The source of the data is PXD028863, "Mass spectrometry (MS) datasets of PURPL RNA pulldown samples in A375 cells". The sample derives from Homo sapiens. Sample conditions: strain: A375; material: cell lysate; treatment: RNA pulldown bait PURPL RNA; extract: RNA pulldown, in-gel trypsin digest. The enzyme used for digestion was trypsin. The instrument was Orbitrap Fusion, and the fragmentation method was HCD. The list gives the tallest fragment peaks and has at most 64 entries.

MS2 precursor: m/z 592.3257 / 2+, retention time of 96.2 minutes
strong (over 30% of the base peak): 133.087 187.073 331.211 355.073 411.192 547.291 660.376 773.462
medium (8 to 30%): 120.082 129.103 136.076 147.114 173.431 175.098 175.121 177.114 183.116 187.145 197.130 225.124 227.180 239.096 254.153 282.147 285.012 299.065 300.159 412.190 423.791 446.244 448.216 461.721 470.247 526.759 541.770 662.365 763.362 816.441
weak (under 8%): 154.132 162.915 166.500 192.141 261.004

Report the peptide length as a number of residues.
A total of 11 residues.

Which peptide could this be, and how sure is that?
(pyro)-QLGELLTDGVR, near certain

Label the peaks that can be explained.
[(175.121, "y1"), (331.211, "y3"), (446.244, "y4"), (547.291, "y5"), (660.376, "y6"), (773.462, "y7"), (225.124, "b2"), (282.147, "b3"), (411.192, "b4"), (197.130, "a2"), (254.153, "a3"), (300.159, "int. LGE")]

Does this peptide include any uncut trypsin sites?
There are none.

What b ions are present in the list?
b2, b3 and b4.